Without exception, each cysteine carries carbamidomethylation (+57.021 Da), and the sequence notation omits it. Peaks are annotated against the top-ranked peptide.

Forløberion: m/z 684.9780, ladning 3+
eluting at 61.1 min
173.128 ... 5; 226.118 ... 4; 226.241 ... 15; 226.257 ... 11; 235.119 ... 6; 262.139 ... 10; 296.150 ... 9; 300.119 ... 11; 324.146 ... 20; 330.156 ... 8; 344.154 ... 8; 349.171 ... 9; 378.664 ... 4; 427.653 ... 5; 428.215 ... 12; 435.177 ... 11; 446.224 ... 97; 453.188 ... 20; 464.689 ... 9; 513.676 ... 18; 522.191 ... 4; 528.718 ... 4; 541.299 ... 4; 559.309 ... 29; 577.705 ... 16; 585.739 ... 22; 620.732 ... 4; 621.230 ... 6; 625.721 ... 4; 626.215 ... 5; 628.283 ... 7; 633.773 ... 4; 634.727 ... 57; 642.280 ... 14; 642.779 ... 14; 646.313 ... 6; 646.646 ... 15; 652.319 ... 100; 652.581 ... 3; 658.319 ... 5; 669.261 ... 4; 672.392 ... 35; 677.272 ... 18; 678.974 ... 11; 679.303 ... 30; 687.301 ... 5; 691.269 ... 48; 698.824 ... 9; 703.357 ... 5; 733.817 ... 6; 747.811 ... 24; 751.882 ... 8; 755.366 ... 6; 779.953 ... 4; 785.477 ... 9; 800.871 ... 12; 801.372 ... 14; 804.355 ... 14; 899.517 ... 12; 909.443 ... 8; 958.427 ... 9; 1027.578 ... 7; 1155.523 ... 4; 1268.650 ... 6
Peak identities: {"262.139": "y2 +DK", "349.171": "y3 +S", "446.224": "y4 +P", "559.309": "y5 +L", "672.392": "y6 +I", "785.477": "y7 +I", "899.517": "y8 +N", "1027.578": "y9 +Q", "800.871": "y14^2", "958.427": "y16^2 +WE", "324.146": "b2 +HW", "453.188": "b3 +E", "687.301": "b5 +PH", "344.154": "b5^2", "427.653": "b6^2 +S[+79.9663]", "513.676": "b8^2 +GD", "577.705": "b9^2 +Q", "634.727": "b10^2 +N", "691.269": "b11^2 +I", "747.811": "b12^2 +I", "804.355": "b13^2 +L", "428.215": "y4-H2O", "541.299": "y5-H2O", "1268.650": "y12-H3PO4", "703.357": "y13-H3PO4^2", "751.882": "y14-H3PO4^2", "909.443": "y16-H3PO4^2", "435.177": "b3-H2O", "378.664": "b6-H3PO4^2", "464.689": "b8-H3PO4^2", "528.718": "b9-H3PO4^2", "585.739": "b10-H3PO4^2", "625.721": "b10-H2O^2", "626.215": "b10-NH3^2", "642.280": "b11-H3PO4^2", "698.824": "b12-H3PO4^2", "755.366": "b13-H3PO4^2", "296.150": "a2", "652.319": "parent-H3PO4^3", "678.974": "parent-H2O^3", "679.303": "parent-NH3^3", "235.119": "PH internal", "300.119": "PSD internal", "642.779": "b11-H3PO4^2 iso1", "801.372": "y14^2 iso1"}
Interpretation: HWEPHS[+79.9663]GDQNIILPSDK
Posterior probability: 0.99
Calculated monoisotopic mass: 2051.9102 Da | Precursor mass error: +0.9 ppm | Matched intensity: 86% | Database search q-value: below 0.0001 | Protein match: Importin beta-like SAD2 homolog (At3g59020, F4J738) | Position in protein: 70-86 | Neutral mass: 2051.912 Da

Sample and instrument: The sample was prepared from Arabidopsis thaliana. Sample conditions: strain: Col-0; genotype: wild type; material: root; treatment: abscisic acid (ABA); dose: 50 µM; time: 0 min; extract: phosphopeptide enrichment (HAMMOC). Digestion protease: trypsin. MS/MS on Q Exactive, fragmentation by HCD.